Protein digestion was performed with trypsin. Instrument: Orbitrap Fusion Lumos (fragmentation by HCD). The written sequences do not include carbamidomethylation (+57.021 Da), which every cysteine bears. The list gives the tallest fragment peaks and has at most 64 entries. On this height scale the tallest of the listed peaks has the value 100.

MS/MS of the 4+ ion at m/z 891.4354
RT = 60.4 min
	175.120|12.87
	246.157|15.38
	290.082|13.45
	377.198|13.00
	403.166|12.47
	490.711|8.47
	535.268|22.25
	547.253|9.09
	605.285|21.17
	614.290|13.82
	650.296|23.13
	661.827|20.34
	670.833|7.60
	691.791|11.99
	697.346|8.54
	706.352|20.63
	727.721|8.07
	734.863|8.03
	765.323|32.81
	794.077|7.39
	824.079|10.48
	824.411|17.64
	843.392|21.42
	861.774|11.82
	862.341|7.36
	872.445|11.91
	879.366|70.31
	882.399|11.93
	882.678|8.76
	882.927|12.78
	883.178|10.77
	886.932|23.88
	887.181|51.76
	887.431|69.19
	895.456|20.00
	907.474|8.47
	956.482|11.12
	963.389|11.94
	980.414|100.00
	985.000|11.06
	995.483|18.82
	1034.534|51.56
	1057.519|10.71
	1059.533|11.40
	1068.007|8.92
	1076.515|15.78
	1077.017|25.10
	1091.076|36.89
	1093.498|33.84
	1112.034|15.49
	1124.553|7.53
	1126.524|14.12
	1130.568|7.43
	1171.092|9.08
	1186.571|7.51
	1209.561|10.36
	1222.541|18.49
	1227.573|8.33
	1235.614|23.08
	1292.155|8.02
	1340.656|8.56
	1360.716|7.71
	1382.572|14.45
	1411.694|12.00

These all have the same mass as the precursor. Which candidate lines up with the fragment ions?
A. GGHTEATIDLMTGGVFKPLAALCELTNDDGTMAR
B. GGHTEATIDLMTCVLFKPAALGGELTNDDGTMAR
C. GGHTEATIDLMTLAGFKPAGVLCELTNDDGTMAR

The answer is C. Matched b and y ions: 28 for A, 24 for B and 38 for C.

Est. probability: 0.99
What each peak is: y1 = 175.120; y2 = 246.157; y3 = 377.198; y5 = 535.268; y6 = 650.296; y7 = 765.323; y8 = 879.366; y9 = 980.414; y9++ = 490.711; y10 = 1093.498; y10++ = 547.253; y11 = 1222.541; y12 = 1382.572; y12++ = 691.791; y20++ = 1076.515; y21++ = 1112.034; b9 = 882.399; b10 = 995.483; b11 = 1126.524; b12 = 1227.573; b12++ = 614.290; b13 = 1340.656; b13++ = 670.833; b14 = 1411.694; b14++ = 706.352; b15++ = 734.863; b17++ = 872.445; b19++ = 956.482; b20++ = 985.000; b21++ = 1034.534; b22++ = 1091.076; b22+++ = 727.721; b23++ = 1171.092; b24++ = 1235.614; b24+++ = 824.079; b25++ = 1292.155; b25+++ = 861.774; b26+++ = 895.456; y8-NH3 = 862.341; y9-NH3 = 963.389; y20-NH3++ = 1068.007; b12-H2O = 1209.561; b12-H2O++ = 605.285; b13-H2O++ = 661.827; b14-H2O++ = 697.346; precursor-H2O++++ = 886.932; precursor-NH3++++ = 887.181; int(CE) = 290.082; int(LCE) = 403.166; b24+++ M+1 = 824.411; precursor-NH3++++ M+1 = 887.431; y20++ M+1 = 1077.017